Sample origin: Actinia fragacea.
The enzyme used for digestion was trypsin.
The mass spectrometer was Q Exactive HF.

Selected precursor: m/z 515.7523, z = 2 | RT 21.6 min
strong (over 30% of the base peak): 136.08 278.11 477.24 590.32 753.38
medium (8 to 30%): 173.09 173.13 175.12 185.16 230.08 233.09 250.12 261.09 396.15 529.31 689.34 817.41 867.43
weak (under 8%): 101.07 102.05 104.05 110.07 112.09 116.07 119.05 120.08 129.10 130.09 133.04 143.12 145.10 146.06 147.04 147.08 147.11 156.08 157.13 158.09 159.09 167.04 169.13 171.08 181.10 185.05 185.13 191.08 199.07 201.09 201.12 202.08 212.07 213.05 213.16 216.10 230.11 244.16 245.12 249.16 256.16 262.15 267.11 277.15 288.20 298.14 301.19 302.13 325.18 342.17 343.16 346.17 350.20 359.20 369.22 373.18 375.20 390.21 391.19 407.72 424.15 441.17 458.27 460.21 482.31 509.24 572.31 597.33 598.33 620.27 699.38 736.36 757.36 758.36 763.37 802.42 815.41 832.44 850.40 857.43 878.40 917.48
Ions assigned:
175.12,y1
262.15,y2
390.21,y3
477.24,y4
590.32,y5
753.38,y6
867.43,y7
278.11,b2
441.17,b3
158.09,y1-17
245.12,y2-17
373.18,y3-17
460.21,y4-17
572.31,y5-18
736.36,y6-17
850.40,y7-17
261.09,b2-17
424.15,b3-17
250.12,a2
173.13,internal-LS-28
201.12,internal-LS
216.10,internal-SQ
249.16,internal-YL-28
277.15,internal-YL
391.19,internal-NYL
101.07,Imm-Q
112.09,Imm-R-17
136.08,Imm-Y
Sequence: YNYLSQSR [almost certain]
Theoretical neutral mass: 1029.4880 Da | Precursor mass error: +2.0 ppm | Share of listed intensity explained: 62% | Bonds covered: 7 of 7 | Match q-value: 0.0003 | Protein: 50 kDa hatching enzyme-like (LOC116289245, A0A6P8H6G9) | Residues: 30-37 | Observed mass: 1029.490 Da | Stretches of unproven order: none